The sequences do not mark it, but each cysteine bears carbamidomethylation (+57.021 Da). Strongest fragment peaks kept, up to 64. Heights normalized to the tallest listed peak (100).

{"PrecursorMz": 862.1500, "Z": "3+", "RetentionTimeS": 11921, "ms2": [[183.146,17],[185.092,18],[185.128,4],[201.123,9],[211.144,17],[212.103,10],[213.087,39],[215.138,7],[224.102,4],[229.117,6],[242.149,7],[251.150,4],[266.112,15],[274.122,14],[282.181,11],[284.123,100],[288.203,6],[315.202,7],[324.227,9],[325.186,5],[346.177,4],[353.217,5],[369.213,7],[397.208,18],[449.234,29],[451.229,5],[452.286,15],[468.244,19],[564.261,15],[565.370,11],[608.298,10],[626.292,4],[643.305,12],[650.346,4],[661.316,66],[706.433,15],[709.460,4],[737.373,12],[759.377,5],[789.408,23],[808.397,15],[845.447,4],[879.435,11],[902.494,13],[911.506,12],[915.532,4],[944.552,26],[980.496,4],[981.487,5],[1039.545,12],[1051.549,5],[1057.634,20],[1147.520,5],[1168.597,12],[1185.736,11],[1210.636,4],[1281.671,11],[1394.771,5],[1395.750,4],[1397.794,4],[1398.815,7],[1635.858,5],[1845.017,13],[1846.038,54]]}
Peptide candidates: {"DPALATGIPILQLLEHIKPN[+0.9840]STNK": "95%"}
PTMs: deamidation on N20
Molecular formula: C116H194N30O36
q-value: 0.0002
Measured neutral mass: 2583.428 Da
Peaks accounted for: 185.092 a2, 185.128 internal AL, 211.144 internal IP, 213.087 b2, 242.149 internal LQ, 251.150 internal HI, 266.112 b3-H2O, 274.122 y5-NH3(2+), 282.181 internal PAL, 284.123 b3, 324.227 internal IPI, 353.217 internal PALA, 369.213 a4, 397.208 b4, 449.234 y4, 452.286 internal PILQ, 468.244 b5, 564.261 y5, 565.370 internal PILQL, 608.298 b7-H2O, 643.305 y6-H2O, 661.316 y6, 789.408 y7, 902.494 y8, 1039.545 y9, 1168.597 y10, 1281.671 y11, 1394.771 y12, 1846.038 y16

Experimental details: Organism of origin: Schistosoma mansoni. Sample conditions: material: male posterior third (back end); time: adult, 45 days after mouse infection; sex: male. Enzyme used for proteolysis: trypsin.